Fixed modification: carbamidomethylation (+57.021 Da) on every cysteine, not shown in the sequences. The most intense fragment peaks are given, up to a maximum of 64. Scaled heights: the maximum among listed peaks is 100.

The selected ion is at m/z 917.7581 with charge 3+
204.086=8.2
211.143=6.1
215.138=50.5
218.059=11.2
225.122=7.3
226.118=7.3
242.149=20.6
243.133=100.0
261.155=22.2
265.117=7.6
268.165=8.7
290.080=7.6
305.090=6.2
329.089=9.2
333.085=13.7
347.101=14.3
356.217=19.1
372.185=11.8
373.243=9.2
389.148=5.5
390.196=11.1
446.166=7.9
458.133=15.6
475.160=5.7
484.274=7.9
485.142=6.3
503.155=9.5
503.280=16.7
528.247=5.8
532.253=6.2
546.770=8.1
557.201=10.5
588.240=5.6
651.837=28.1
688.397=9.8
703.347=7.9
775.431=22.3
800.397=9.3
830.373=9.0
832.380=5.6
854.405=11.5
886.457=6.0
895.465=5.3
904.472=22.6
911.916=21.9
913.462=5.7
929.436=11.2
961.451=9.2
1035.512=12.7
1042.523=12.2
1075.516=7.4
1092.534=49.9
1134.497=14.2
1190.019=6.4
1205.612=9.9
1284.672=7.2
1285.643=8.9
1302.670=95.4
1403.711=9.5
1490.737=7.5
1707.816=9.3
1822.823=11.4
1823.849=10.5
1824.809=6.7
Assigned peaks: {"261.155": "y2+", "390.196": "y3+", "503.280": "y4+", "688.397": "y6+", "775.431": "y7+", "904.472": "y8+", "1035.512": "y9+", "1092.534": "y10+", "546.770": "y10++", "1205.612": "y11+", "1302.670": "y12+", "651.837": "y12++", "1403.711": "y13+", "1490.737": "y14+", "854.405": "y16++", "1822.823": "y17+", "911.916": "y17++", "961.451": "y18++", "1134.497": "y21++", "243.133": "b2+", "356.217": "b3+", "484.274": "b4+", "830.373": "b7+", "929.436": "b8+", "372.185": "y3-H2O+", "886.457": "y8-H2O+", "1285.643": "y12-NH3+", "1190.019": "y22-NH3++", "225.122": "b2-H2O+", "215.138": "a2+", "211.143": "internal PL", "218.059": "internal GC", "242.149": "internal LQ", "268.165": "internal PLG", "290.080": "internal CE", "305.090": "internal GCS", "329.089": "internal GCE-H2O", "333.085": "internal N[Deamidated]GC", "347.101": "internal GCE", "389.148": "internal CEV", "446.166": "internal GCEV", "475.160": "internal QGCE", "528.247": "internal PLGME"}
Peptide: LELQGCEVN[Deamidated]GCSTPLGMESGKIENK
Probability correct: 99%
PTMs: deamidation on N9
Theoretical neutral mass: 2750.2561 Da
Precursor error: -1.3 ppm
Cleavages seen: 18 of 24
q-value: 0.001
Order not shown by the fragments: L1-E2, G5-E7, G10-C11, G20-K21, N24-K25

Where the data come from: The peptides result from digestion with trypsin.